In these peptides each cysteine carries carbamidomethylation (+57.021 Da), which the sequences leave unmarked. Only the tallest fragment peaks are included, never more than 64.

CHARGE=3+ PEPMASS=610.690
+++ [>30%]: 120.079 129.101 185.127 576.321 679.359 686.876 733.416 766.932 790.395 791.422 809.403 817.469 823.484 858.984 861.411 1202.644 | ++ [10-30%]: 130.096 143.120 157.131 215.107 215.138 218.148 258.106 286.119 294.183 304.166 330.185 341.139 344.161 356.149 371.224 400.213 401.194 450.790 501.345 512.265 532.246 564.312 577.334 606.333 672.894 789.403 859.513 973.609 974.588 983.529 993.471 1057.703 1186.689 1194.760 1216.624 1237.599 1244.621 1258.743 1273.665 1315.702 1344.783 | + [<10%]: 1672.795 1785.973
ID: IALSTSAESKDLLGLIAK 0.90
Calculated monoisotopic mass: 1829.0510 Da
Matched intensity: 28%
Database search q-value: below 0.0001
Order not shown by the fragments: S4-T5, S6-A7, E8-L12, G14-I16, A17-K18
Assigned peaks:
| m/z | ion |
|---|---|
| 218.148 | y2 |
| 501.345 | y5 |
| 1186.689 | y11 |
| 1344.783 | y13 |
| 672.894 | y13 2+ |
| 766.932 | y15 2+ |
| 823.484 | y16 2+ |
| 858.984 | y17 2+ |
| 185.127 | b2 |
| 1216.624 | b12 |
| 129.101 | y1-H2O |
| 157.131 | a2 |

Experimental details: Organism(s): Cyprinus carpio. The sample: material: skin mucus; treatment: Ichthyophthirius multifiliis exposure by cohabitation; time: 9 days post-exposure; group: exposed 9 days. Proteolysis was carried out with trypsin. Measurements were performed with TripleTOF 5600 as the instrument.